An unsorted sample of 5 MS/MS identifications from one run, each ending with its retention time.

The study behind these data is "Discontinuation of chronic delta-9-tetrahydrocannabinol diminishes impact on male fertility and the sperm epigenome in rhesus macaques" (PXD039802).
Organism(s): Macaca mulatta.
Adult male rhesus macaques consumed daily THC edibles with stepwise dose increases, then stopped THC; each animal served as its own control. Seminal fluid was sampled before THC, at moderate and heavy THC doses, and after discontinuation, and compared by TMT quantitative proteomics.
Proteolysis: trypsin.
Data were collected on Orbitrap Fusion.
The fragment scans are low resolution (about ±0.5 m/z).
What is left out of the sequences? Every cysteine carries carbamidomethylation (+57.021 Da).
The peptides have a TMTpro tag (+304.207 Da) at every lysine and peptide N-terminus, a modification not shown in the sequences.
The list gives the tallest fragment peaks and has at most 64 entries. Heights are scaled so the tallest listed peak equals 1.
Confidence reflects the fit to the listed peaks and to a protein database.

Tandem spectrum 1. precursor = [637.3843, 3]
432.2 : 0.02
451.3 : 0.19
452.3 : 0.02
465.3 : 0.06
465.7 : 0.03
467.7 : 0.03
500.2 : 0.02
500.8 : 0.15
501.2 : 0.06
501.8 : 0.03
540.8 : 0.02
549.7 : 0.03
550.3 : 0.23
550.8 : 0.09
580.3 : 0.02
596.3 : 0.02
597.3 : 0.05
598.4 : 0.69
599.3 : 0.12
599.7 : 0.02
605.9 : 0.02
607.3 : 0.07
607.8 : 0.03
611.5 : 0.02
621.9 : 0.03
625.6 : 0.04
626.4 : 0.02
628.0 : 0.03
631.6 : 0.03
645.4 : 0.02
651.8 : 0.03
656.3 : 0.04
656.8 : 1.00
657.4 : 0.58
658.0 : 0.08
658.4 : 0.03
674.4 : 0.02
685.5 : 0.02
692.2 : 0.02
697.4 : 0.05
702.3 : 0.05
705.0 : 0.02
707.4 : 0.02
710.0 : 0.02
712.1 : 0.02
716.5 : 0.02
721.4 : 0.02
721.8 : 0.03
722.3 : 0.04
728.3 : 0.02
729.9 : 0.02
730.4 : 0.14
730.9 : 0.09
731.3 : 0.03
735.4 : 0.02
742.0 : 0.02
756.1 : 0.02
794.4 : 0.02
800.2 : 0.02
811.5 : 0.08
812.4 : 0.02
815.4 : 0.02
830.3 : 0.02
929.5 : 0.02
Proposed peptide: GSPAVNVAVNVFK (99%)
Explained peaks:
y1	451.3
y2	598.4
y3	697.4
y4	811.5
b8 2+	500.8
b9 2+	550.3
b11 2+	656.8
b12 2+	730.4
y1 isotope	452.3
tR = 86.3 min

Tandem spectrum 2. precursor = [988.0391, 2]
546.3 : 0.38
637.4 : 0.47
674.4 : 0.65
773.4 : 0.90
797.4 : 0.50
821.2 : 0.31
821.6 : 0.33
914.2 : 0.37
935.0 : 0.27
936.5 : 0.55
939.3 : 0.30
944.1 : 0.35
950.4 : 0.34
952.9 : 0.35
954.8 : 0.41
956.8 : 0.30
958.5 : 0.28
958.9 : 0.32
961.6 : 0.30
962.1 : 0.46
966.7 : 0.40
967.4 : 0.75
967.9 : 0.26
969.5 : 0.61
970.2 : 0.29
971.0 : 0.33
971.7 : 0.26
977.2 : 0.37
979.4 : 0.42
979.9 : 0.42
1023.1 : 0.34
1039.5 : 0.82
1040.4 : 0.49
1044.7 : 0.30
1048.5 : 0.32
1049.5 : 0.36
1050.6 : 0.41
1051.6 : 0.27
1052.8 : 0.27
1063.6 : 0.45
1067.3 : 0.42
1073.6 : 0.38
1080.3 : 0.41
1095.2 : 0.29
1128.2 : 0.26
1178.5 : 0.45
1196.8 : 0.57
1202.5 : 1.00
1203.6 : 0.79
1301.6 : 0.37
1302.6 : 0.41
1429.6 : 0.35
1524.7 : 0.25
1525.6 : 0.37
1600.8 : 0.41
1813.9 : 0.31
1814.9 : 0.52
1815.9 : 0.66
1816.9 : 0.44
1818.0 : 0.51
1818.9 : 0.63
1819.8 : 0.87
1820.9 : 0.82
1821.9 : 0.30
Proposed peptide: AGLQVYNQCWK (99%)
Explained peaks:
y2	637.4
y3	797.4
y5	1039.5
y6	1202.5
y7	1301.6
y8	1429.6
b3	546.3
b4	674.4
b5	773.4
b6	936.5
b7	1050.6
b10	1524.7
y5 isotope	1040.4
b7 isotope	1051.6
y6 isotope	1203.6
tR = 77.5 min

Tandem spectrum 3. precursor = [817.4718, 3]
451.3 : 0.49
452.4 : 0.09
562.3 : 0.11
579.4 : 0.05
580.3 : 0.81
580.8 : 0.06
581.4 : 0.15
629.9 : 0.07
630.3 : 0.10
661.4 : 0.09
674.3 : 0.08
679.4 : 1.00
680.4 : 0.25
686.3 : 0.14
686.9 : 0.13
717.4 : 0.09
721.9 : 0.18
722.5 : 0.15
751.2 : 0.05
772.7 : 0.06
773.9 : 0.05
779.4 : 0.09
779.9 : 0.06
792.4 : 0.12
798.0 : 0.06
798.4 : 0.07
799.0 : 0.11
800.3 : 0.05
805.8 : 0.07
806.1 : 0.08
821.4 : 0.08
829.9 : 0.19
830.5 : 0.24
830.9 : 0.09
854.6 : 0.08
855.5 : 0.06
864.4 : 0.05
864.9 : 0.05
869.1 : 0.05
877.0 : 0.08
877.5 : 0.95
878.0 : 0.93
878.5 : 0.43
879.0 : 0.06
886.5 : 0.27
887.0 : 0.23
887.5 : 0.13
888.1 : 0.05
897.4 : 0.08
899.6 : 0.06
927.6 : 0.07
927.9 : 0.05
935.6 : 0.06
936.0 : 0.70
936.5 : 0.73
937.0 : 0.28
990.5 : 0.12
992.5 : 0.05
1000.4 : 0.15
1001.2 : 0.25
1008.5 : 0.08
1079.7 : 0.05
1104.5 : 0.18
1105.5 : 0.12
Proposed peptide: WLLLCNPGLADTIVEK (99%)
Explained peaks:
y1	451.3
y2	580.3
y3	679.4
y4	792.4
y6	1008.5
y7	1079.7
b3	717.4
b4	830.5
b5	990.5
b6	1104.5
b8 2+	630.3
b9 2+	686.3
b11 2+	779.4
b12 2+	829.9
b13 2+	886.5
b14 2+	936.5
b15 2+	1000.4
y2-H2O	562.3
y3-H2O	661.4
b13-H2O 2+	877.5
b10 2+ or y11-H2O 2+	721.9
y1 isotope	452.4
y3 isotope	680.4
b6 isotope	1105.5
tR = 115.5 min

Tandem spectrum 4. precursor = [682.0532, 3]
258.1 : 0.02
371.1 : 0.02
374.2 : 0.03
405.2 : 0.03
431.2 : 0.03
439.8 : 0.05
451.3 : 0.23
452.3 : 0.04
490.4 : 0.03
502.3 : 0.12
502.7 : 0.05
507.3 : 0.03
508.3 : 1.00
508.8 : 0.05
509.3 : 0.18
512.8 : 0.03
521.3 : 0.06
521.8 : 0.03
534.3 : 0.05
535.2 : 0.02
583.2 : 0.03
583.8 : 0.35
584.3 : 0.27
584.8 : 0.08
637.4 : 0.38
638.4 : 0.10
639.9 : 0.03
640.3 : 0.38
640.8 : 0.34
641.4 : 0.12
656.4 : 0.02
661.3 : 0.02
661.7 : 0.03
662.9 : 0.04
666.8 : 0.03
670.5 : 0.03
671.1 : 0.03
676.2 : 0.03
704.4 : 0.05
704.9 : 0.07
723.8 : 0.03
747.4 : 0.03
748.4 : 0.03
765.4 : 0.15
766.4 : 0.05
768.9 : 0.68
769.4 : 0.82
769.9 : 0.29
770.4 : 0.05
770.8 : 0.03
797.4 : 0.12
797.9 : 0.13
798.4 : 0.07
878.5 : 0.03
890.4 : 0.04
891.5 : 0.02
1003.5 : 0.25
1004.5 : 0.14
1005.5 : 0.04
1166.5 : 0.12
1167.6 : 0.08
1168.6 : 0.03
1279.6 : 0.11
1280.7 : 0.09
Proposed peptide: YQFFIYLQEGK (99%)
Explained peaks:
y1	451.3
y2	508.3
y3	637.4
y4	765.4
y5	878.5
y5 2+	439.8
y6 2+	521.3
b4	890.4
b5	1003.5
b5 2+	502.3
b6	1166.5
b6 2+	583.8
b7	1279.6
b7 2+	640.3
b8 2+	704.4
b9 2+	769.4
b10 2+	797.9
y2-H2O	490.4
y4-H2O	747.4
y1 isotope	452.3
y3 isotope	638.4
y4 isotope	766.4
b4 isotope	891.5
b5 isotope	1004.5
b6 isotope	1167.6
b7 isotope	1280.7
tR = 105.3 min

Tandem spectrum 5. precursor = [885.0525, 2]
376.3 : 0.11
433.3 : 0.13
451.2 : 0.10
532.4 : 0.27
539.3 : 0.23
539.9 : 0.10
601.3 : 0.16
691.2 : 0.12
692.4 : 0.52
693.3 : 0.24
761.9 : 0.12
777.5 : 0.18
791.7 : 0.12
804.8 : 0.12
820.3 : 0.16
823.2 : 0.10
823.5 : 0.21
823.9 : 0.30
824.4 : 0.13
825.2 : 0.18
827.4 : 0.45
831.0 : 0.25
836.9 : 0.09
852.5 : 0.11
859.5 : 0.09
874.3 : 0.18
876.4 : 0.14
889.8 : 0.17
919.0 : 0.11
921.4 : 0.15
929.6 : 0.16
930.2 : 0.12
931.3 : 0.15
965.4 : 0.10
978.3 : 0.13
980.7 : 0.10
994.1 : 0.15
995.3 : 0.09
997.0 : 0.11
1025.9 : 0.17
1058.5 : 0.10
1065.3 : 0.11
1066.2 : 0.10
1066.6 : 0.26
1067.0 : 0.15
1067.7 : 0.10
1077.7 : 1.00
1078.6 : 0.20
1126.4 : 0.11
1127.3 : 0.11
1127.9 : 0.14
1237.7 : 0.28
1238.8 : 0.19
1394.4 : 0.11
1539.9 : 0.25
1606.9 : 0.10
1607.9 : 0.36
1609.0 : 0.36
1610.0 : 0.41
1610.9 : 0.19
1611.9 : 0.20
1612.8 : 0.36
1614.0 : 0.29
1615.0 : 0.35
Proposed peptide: AGVCPPKK (98%)
Explained peaks:
y1	451.2
y3	980.7
y4	1077.7
y4 2+	539.3
y5	1237.7
b1	376.3
b2	433.3
b3	532.4
b4	692.4
b4 isotope	693.3
y4 isotope	1078.6
y5 isotope	1238.8
tR = 45.3 min